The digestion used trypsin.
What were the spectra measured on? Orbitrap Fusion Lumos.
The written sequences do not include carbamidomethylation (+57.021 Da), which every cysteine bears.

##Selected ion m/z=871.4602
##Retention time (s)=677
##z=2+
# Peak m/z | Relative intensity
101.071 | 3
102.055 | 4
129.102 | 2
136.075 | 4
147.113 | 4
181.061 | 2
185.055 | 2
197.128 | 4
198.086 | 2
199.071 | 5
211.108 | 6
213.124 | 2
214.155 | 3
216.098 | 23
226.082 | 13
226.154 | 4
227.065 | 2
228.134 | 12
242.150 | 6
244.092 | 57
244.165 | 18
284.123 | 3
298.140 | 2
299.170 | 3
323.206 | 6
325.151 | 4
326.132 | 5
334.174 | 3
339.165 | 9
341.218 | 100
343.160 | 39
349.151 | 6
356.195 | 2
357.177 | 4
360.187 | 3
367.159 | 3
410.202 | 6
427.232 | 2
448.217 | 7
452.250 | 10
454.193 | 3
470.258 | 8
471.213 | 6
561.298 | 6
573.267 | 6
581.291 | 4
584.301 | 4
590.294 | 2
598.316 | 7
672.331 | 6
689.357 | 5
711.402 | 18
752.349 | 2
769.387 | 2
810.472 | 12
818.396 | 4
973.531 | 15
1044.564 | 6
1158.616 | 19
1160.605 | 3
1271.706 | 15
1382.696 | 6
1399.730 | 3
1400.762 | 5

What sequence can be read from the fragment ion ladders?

Precursor: m/z 871.4602; charge: 2+; neutral mass: 1740.906 Da.

y series | from C-terminus | start H2O + H+ (19.018):
y1 147.113: +128.095 = K
y2 244.165: +97.052 = P
y3 341.218: +97.053 = P
y4 470.258: +129.040 = E
y5 598.316: +128.058 = Q
y6 711.402: +113.086 = L/I
y7 810.472: +99.070 = V
y8 973.531: +163.059 = Y
y9 1044.564: +71.033 = A
y10 1158.616: +114.052 = N
y11 1271.706: +113.090 = L/I
Whole peptide (MH+) minus the last y ion: 470.21 = a gap, left open

For the b series, read from the N-terminus and start from a proton (1.007):
b2 244.092: +243.085 = tentatively D + Q, or E + N, or G + W, order unknown
b3 343.160: +99.068 = V
b4 471.213: +128.053 = Q
b5 584.301: +113.088 = L/I
b7 769.387: +185.086 = tentatively A + N, or G + Q, order unknown

Result: [243.085 Da]VQLNAYVLQEPPK, incomplete where a mass is shown. Each L may be isoleucine.

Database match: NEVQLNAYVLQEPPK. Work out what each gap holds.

NE accounts for the 243.085 gap (calc. 243.086).
The peptide's calculated mass is 1740.905 Da.

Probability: 0.99
Peak assignments:
101.071: immonium Q
102.055: immonium E
129.102: y(1)-H2O
136.075: immonium Y
147.113: y(1)
214.155: internal QL-CO
216.098: a(2)
226.082: b(2)-H2O
226.154: y(2)-H2O
227.065: b(2)-NH3
228.134: internal VQ
242.150: internal QL
244.092: b(2)
244.165: y(2)
299.170: internal LNA
323.206: y(3)-H2O
325.151: b(3)-H2O
326.132: b(3)-NH3
334.174: internal AYV
339.165: internal EVQ-H2O
341.218: y(3)
343.160: b(3)
349.151: internal NAY
356.195: internal QLN
357.177: internal EVQ
427.232: internal QLNA
448.217: internal NAYV
452.250: y(4)-H2O
454.193: b(4)-NH3
470.258: y(4)
471.213: b(4)
581.291: y(5)-NH3
584.301: b(5)
598.316: y(5)
711.402: y(6)
752.349: b(7)-NH3
769.387: b(7)
810.472: y(7)
973.531: y(8)
1044.564: y(9)
1158.616: y(10)
1271.706: y(11)
1399.730: y(12)